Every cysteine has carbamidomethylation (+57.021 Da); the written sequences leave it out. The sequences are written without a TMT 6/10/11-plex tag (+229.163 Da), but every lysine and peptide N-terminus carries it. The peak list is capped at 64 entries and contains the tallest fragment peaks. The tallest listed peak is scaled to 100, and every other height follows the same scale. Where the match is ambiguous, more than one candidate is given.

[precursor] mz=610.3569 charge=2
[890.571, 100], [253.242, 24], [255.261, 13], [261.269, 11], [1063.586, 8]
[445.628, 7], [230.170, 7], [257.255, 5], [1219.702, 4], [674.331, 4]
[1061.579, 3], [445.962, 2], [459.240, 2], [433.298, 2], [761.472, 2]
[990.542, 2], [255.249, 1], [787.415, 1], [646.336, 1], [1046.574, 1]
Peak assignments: 230.170 cleaved tag | 1219.702 parent | 674.331 b4 | 459.240 b2 | 433.298 y2 | 761.472 y5 | 787.415 b5 | 646.336 a4
Call: DNNTLGK 0.30 / GGN[Deamidated]TNIGK 0.25 / something else 0.45
The fragments do not clearly separate these candidates.

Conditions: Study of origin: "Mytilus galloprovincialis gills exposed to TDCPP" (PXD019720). The origin of the sample is Mytilus galloprovincialis. Conditions of this sample: run type: fraction series; material: gills; mixed conditions: control, solvent control (acetone) and TDCPP 10 µg/L at 7 and 28 days; extract: high pH reversed-phase peptide fraction; fraction: fraction 4. Digestion enzyme: trypsin. The instrument used was LTQ Orbitrap Elite.